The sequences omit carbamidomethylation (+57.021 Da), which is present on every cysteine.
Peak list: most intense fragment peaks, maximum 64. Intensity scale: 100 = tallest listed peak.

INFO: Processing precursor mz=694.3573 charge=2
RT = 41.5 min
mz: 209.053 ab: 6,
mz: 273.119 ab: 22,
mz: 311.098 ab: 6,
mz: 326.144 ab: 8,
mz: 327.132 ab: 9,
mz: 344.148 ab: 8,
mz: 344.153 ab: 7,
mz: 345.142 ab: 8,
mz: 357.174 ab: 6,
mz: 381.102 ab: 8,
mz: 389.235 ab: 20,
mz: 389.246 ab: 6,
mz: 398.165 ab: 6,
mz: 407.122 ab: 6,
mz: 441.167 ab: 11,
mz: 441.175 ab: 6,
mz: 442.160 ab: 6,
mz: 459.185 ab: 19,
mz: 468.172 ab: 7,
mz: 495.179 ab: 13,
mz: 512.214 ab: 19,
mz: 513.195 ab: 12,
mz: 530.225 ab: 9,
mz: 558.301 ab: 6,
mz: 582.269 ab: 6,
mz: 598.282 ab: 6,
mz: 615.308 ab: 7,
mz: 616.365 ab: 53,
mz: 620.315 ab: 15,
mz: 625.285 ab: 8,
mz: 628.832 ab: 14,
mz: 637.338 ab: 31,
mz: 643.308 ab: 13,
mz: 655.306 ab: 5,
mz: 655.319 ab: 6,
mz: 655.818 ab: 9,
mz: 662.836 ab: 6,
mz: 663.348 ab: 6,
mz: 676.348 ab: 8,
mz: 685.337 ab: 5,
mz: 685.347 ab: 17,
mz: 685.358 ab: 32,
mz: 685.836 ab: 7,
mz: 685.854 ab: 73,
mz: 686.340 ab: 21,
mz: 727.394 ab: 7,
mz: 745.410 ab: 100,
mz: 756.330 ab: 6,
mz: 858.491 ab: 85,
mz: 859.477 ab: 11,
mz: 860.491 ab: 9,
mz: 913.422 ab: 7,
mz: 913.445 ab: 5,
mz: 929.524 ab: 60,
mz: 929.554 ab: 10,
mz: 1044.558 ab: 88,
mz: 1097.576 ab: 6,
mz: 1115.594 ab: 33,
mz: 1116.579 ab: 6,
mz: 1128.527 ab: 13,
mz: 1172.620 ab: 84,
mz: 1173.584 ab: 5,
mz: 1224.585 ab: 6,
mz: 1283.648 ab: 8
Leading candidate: NTGADALENIEIK
Probability correct: 0.99
Modifications: none
Chemical formula: C58H98N16O23
Monoisotopic mass: 1386.6991 Da
Bonds covered: 10 of 12
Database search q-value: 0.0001
From protein: DUF11 domain-containing protein (NEF87_004105, A0ABY6HWE5)
Taxon: Candidatus Lokiarchaeum
Peak identities: 273.119 (b3+), 326.144 (b4-H2O+), 327.132 (b4-NH3+), 344.153 (b4+), 345.142 (internal-TGAD), 357.174 (internal-LEN), 389.235 (y3+), 441.175 (b5-H2O+), 442.160 (b5-NH3+), 459.185 (b5+), 512.214 (b6-H2O+), 513.195 (b6-NH3+), 530.225 (b6+), 558.301 (y10++), 615.308 (a7+), 616.365 (y5+), 625.285 (b7-H2O+), 628.832 (y12-NH3++), 637.338 (y12++), 643.308 (b7+), 685.347 (precursor-H2O++), 685.836 (precursor-NH3++), 727.394 (y6-H2O+), 745.410 (y6+), 858.491 (y7+), 929.524 (y8+), 1044.558 (y9+), 1097.576 (y10-H2O+), 1115.594 (y10+), 1128.527 (b11+), 1172.620 (y11+), 1224.585 (b12-NH3+)

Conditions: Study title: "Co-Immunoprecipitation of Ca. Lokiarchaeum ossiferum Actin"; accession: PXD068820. In terms of species, the sample is from Candidatus Lokiarchaeum ossiferum. The sample: material: formaldehyde-crosslinked cell lysate; treatment: anti-Lokiactin antibody pull-down; extract: immunoprecipitation, on-bead digest. Digested with trypsin. The instrument in this experiment was timsTOF HT.